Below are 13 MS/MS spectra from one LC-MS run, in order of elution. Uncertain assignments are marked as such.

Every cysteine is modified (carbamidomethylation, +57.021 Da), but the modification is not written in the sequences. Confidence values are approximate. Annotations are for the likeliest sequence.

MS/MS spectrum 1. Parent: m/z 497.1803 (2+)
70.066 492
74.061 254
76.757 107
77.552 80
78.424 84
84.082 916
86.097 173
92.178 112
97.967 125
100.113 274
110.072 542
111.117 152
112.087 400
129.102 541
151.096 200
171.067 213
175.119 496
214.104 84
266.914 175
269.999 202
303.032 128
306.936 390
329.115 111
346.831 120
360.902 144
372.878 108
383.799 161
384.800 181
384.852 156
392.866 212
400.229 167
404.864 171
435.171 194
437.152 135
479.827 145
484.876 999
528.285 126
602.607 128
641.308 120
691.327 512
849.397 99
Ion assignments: no ion series assigned
Best hit: unassigned

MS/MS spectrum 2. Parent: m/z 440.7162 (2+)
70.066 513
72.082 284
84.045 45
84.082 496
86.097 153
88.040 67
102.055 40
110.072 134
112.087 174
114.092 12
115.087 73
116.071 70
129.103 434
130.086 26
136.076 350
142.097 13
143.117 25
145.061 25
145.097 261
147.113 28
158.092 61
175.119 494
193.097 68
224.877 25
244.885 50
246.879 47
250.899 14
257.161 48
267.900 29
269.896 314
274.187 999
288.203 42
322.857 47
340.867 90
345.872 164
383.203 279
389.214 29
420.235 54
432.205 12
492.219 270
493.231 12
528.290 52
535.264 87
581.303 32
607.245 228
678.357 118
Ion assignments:
- 72.082: V immonium
- 88.040: a1
- 112.087: R-17 immonium
- 136.076: Y immonium
- 145.061: a2
- 158.092: y1-17
- 175.119: y1
- 257.161: y2-17
- 274.187: y2
- 383.203: y6^2+
- 389.214: y3
- 432.205: prec-17^2+
- 492.219: b4
- 528.290: y4-17
- 607.245: b5
Best hit: DGYRDVR - 0.65 / another sequence or form - 0.35

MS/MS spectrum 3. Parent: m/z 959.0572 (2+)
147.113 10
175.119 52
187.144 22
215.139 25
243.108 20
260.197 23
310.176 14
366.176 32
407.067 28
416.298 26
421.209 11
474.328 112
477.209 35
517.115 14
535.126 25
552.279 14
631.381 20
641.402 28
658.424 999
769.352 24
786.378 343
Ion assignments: no ion series assigned
Best hit: unidentified

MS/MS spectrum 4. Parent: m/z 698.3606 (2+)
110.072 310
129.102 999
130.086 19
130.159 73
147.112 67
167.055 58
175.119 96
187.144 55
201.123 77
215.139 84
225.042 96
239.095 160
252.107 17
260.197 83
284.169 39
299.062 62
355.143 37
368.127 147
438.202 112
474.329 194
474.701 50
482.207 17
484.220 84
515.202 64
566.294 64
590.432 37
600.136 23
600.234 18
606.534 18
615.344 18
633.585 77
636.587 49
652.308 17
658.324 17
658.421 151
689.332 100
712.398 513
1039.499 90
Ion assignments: no ion series assigned
Best hit: none found

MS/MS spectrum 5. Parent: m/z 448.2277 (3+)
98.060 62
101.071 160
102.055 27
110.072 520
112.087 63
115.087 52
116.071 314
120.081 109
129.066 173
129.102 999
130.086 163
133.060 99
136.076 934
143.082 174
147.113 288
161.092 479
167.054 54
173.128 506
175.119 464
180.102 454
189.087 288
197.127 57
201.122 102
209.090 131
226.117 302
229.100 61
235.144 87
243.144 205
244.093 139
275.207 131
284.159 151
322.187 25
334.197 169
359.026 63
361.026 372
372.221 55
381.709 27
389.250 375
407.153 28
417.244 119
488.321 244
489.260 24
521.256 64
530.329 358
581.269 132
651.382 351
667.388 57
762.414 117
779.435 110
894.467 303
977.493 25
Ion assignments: no ion series assigned
Best hit: unidentified

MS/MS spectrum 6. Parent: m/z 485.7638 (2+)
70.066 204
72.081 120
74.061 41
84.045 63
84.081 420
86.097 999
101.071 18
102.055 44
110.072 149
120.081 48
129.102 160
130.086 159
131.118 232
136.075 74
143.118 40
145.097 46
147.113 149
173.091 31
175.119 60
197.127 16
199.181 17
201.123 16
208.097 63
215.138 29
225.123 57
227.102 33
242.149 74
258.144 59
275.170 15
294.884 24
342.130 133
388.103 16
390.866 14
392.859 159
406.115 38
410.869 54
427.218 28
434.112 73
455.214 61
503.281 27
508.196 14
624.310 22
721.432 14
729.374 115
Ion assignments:
- 70.066: P immonium
- 84.045: E-18 immonium
- 84.081: K-17 immonium
- 86.097: L/I immonium
- 101.071: Q immonium
- 102.055: E immonium
- 129.102: y1-18
- 130.086: y1-17
- 147.113: y1
- 225.123: b2-17
- 227.102: int(PE)
- 242.149: b2
- 258.144: y2-17
- 275.170: y2
- 342.130: int(PED)
- 455.214: int(PEDL)
- 503.281: y4
- 729.374: y6
Best hit: LQPEDLQK - 0.55 / another sequence or form - 0.45

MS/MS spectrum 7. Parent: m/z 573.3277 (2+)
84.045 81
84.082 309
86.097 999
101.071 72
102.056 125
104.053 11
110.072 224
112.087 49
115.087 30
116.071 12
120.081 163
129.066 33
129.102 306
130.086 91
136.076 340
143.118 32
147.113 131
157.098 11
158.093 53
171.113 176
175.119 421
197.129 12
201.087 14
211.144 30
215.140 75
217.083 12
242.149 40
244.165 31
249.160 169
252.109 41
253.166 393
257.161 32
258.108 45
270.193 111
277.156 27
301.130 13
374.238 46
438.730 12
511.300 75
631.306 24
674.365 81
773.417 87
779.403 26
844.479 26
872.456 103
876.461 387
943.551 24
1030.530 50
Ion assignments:
- 86.097: L/I immonium
- 104.053: M immonium
- 112.087: R-17 immonium
- 158.093: y1-17
- 175.119: y1
- 253.166: b2-17
- 257.161: y2-17
- 270.193: b2
- 438.730: y8^2+
- 674.365: y6-18
- 779.403: y7
- 872.456: b8
- 876.461: y8
Best hit: LRPSMSTVVR - 0.70 / another sequence or form - 0.30

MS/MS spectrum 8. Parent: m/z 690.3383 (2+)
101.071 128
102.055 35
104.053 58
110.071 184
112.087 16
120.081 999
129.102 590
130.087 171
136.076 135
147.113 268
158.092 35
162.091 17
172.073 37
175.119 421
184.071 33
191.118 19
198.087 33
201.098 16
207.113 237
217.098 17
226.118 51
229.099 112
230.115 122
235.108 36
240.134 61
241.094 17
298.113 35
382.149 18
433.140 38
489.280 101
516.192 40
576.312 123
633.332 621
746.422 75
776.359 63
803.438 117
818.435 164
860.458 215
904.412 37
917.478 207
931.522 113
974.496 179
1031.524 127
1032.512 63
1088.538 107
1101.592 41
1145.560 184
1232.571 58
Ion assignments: no ion series assigned
Best hit: unidentified

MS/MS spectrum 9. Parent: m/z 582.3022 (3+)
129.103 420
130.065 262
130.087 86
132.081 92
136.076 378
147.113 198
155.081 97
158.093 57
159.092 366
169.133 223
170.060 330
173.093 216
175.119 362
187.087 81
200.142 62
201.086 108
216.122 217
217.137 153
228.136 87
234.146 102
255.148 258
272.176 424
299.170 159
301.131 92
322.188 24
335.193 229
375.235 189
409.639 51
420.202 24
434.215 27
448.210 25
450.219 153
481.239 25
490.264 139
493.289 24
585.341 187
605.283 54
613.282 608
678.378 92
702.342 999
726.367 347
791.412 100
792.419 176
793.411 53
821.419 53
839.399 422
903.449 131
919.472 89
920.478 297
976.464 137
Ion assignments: no ion series assigned
Best hit: unknown

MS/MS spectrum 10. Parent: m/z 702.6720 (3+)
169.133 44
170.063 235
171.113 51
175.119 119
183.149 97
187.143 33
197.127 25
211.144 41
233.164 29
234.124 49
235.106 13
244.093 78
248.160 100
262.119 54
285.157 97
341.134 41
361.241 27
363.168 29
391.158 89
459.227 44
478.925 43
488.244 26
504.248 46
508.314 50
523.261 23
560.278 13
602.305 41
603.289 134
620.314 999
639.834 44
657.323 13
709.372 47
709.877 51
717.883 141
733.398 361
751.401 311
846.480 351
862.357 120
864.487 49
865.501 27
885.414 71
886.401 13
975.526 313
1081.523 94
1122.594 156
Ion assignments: no ion series assigned
Best hit: unknown

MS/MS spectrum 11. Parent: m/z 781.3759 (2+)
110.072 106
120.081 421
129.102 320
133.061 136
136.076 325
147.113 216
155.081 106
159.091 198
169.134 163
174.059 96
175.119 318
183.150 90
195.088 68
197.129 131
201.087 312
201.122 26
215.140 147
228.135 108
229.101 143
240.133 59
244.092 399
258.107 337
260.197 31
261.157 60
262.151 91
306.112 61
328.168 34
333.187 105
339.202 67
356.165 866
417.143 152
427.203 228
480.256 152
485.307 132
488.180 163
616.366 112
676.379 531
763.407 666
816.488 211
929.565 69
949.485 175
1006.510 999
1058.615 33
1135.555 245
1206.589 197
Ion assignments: no ion series assigned
Best hit: not identified

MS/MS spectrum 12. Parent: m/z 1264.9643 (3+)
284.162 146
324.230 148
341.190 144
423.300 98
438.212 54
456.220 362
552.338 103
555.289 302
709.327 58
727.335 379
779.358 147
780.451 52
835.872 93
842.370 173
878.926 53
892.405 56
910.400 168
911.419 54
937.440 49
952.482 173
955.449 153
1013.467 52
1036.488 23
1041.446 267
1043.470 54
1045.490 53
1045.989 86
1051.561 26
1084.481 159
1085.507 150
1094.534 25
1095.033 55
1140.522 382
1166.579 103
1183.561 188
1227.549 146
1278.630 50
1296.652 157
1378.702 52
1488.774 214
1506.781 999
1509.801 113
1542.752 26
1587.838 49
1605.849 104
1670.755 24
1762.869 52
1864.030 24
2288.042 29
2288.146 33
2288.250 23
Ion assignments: no ion series assigned
Best hit: no reliable match

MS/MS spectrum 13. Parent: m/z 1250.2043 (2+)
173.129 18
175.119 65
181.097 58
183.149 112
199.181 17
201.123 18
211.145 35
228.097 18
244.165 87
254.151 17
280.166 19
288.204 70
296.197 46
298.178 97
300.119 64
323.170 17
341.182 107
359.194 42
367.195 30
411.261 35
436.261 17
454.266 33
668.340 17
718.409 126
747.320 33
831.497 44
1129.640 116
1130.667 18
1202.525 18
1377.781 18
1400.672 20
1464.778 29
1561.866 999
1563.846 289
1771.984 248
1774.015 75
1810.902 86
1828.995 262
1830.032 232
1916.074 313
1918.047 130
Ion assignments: no ion series assigned
Best hit: no confident match

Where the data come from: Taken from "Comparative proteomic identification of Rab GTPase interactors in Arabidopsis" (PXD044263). The sample under study is from Arabidopsis thaliana. Cleavage enzyme: trypsin. What were the spectra measured on? Q Exactive.